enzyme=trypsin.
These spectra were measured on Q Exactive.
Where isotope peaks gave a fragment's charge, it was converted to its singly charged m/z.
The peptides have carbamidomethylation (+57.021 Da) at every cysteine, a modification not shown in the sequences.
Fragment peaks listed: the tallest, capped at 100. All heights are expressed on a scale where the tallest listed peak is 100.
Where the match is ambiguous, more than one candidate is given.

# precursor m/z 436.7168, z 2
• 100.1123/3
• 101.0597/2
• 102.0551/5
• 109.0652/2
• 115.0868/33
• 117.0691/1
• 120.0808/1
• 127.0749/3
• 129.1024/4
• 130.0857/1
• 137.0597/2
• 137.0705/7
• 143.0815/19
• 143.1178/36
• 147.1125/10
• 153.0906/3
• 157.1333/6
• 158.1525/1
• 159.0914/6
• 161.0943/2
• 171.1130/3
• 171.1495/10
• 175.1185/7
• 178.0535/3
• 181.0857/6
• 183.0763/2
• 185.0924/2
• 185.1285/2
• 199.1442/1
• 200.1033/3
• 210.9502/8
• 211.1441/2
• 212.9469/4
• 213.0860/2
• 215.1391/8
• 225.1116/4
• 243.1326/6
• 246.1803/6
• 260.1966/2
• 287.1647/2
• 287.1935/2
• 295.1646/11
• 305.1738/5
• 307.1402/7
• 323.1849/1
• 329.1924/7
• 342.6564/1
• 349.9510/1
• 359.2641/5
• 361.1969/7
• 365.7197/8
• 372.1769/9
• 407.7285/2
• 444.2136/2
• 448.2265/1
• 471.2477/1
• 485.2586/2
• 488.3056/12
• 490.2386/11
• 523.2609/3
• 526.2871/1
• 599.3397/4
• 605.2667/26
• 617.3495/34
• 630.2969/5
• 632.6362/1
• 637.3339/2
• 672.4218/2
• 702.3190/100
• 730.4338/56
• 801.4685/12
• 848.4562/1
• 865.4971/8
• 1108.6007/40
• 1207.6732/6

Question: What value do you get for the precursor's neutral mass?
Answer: The value is 871.419 Da, the product of (m/z − 1.00728) and 2.

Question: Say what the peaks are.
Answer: y1+ +R at 175.12; y2+ +W at 361.20; y3+ +E at 490.24; y4+ +D at 605.27; y5+ +P at 702.32; b2+ +GI at 171.11; y5-H2O++ at 342.66; a2+ at 143.12; immonium E at 102.06; immonium W at 159.09

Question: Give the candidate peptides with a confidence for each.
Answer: GIPDEWR - good

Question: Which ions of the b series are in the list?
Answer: b2.

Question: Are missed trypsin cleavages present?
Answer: No missed sites.